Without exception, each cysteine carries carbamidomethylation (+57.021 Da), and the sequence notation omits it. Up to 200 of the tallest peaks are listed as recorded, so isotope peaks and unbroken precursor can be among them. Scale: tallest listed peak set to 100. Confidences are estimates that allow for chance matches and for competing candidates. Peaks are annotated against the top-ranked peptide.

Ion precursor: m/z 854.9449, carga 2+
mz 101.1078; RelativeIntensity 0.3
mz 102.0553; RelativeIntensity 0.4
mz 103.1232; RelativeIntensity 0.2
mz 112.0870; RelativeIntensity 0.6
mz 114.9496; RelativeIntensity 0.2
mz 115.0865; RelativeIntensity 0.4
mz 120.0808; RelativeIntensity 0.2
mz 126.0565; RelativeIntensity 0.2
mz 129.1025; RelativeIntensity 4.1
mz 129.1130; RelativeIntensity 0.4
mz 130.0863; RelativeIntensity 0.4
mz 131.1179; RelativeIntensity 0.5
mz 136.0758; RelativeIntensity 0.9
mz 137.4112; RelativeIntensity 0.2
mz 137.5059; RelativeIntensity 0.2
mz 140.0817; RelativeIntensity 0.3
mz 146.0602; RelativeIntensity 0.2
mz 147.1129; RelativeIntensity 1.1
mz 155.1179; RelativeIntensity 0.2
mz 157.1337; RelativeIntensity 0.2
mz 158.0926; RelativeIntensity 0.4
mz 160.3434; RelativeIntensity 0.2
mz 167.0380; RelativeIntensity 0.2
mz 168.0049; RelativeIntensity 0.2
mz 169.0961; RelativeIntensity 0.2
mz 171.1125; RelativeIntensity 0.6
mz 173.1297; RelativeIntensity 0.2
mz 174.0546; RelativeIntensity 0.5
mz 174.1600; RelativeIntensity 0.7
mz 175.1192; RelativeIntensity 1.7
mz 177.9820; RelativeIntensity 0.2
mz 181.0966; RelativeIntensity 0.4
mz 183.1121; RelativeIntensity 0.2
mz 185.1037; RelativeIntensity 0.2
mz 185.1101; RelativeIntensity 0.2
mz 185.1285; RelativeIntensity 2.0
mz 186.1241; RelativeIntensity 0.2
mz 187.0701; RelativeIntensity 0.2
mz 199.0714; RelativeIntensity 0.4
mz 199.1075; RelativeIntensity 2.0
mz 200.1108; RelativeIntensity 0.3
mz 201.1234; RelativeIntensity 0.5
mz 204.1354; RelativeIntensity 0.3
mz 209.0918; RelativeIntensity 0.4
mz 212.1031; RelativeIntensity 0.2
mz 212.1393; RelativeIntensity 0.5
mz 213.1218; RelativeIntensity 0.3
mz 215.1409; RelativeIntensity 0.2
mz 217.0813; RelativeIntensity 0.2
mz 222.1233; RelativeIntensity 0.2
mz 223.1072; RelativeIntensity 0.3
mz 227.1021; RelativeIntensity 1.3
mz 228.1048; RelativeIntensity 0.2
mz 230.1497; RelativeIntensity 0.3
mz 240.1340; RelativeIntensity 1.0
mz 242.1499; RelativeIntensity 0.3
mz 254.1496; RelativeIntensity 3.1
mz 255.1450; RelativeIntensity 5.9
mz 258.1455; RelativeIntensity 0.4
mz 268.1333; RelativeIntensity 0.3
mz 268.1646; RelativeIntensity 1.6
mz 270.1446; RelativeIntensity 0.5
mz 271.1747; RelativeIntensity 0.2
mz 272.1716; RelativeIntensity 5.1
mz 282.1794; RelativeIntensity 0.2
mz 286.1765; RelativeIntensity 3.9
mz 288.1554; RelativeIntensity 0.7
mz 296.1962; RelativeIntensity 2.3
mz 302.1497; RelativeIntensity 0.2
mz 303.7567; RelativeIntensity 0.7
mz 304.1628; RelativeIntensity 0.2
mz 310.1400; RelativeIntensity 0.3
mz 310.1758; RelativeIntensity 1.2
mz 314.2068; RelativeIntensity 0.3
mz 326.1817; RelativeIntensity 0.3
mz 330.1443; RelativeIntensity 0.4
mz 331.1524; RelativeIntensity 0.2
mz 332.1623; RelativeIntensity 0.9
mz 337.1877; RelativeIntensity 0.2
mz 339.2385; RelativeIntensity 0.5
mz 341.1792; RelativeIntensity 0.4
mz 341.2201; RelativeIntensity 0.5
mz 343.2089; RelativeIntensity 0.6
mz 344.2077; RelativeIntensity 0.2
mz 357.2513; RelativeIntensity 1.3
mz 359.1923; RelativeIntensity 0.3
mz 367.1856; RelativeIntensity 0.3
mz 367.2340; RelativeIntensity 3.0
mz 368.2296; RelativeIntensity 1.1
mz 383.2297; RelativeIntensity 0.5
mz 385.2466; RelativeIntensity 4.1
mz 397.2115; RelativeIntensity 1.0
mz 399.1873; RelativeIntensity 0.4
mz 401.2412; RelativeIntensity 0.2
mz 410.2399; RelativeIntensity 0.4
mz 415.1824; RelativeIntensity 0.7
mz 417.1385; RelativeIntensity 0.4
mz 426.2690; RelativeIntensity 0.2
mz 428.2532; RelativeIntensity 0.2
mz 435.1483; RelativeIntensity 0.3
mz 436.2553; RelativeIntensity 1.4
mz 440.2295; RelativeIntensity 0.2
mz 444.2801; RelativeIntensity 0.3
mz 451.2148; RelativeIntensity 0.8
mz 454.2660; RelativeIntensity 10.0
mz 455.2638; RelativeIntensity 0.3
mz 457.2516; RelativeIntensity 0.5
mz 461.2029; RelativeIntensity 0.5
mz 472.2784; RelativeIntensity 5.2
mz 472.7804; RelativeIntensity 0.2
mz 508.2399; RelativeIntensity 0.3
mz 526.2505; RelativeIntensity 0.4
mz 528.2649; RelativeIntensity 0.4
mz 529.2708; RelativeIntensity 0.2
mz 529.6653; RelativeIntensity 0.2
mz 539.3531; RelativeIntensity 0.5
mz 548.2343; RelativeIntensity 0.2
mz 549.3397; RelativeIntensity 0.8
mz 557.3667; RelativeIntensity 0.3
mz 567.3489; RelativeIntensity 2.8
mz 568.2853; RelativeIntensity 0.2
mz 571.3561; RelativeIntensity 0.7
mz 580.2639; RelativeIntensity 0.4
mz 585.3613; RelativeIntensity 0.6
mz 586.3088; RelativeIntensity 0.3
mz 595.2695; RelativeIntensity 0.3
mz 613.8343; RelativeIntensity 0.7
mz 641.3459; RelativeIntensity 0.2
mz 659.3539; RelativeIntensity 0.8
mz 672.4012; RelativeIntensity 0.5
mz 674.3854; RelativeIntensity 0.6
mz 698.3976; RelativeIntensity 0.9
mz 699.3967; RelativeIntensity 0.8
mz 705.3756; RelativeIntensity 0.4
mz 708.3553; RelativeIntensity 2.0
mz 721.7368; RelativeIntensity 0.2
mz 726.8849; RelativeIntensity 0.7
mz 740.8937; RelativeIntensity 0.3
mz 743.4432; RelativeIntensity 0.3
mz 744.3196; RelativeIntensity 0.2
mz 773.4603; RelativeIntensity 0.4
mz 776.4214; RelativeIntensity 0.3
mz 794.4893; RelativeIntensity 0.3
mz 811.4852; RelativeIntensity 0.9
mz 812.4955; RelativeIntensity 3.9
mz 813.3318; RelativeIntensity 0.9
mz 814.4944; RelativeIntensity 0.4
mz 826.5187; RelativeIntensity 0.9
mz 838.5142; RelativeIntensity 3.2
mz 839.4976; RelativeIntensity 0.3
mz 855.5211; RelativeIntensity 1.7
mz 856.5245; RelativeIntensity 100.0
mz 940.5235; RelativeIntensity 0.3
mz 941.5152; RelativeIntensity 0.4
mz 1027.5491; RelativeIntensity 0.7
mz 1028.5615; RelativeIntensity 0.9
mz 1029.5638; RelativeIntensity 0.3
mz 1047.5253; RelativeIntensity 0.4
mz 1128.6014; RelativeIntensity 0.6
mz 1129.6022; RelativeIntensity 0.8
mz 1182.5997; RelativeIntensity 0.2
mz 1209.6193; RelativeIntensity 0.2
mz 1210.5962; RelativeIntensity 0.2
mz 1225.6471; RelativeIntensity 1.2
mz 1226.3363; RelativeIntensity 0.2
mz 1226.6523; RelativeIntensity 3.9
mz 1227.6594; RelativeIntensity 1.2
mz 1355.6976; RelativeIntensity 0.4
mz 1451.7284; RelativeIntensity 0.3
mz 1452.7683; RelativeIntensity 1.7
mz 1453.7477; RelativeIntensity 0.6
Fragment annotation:
y(1)	175.12
y(11)	1225.65
b(2)-H2O	240.13
y(9)+i	1028.56
y(7)	811.49
y(6)	698.40
y(10)+i	1129.60
y(9)	1027.55
Imm-R-NH3	112.09
y(10)	1128.60
y(3)	343.21
y(4)	457.25
y(1)-NH3	158.09
b(2)	258.15
Imm-R	129.11
Imm-E	102.06
y(3)-NH3	326.18
y(9)+2i	1029.56
y(8)	940.52
a(1)	101.11
a(2)	230.15
y(4)-NH3	440.23
y(5)-NH3	568.29
b(3)-H2O	337.19
Best candidate: KEPEPTSEILQNPAR
Assignment confidence: 85%
Modified residues: none; Monoisotopic mass: 1707.8792 Da; Intensity explained: 6%; Backbone bonds with an ion: 10 of 14; Protein's organism: Drosophila melanogaster; Neutral mass: 1707.875 Da; Order not shown by the fragments: K1-E2, P3-E4, L10-Q11, P13-A14

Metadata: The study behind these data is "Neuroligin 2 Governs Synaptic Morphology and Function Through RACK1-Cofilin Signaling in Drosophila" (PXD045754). The material is from Drosophila melanogaster. Peptides were generated by digestion with trypsin. Spectra were acquired by HCD fragmentation; the instrument was Q Exactive.